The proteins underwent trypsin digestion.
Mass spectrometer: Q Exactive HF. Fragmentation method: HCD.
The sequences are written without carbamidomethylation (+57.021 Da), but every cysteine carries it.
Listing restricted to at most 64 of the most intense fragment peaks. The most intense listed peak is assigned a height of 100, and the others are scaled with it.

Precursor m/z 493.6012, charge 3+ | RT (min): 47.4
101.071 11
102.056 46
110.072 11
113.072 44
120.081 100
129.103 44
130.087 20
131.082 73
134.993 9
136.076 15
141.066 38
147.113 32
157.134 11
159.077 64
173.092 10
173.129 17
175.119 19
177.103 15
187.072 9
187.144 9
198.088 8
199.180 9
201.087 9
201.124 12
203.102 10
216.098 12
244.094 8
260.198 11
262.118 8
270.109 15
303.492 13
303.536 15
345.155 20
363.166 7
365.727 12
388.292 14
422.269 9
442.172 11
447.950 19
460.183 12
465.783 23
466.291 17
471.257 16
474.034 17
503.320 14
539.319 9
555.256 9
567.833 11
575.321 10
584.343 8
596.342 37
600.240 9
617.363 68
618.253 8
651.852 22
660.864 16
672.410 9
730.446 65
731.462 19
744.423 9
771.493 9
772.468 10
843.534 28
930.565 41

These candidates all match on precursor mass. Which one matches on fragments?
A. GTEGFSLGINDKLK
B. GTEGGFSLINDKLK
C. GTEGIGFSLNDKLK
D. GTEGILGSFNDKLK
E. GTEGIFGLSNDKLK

Best fit: B
Ion types: b and y; matched: 11 for A, 16 for B, 11 for C, 9 for D and 9 for E.

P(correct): 0.99
Identified fragments:
147.113	y1
260.198	y2
388.292	y3
503.320	y4
617.363	y5
730.446	y6
365.727	y6++
843.534	y7
422.269	y7++
930.565	y8
465.783	y8++
539.319	y9++
567.833	y10++
596.342	y11++
660.864	y12++
159.077	b2
129.103	y1-H2O
130.087	y1-NH3
651.852	y12-H2O++
141.066	b2-H2O
270.109	b3-H2O
618.253	b7-H2O
131.082	a2
173.129	int(SL-CO)
187.072	int(EG)
201.124	int(SL)
244.094	int(EGG)
262.118	int(GGF)
471.257	int(INDK)
102.056	imm(E)
120.081	imm(F)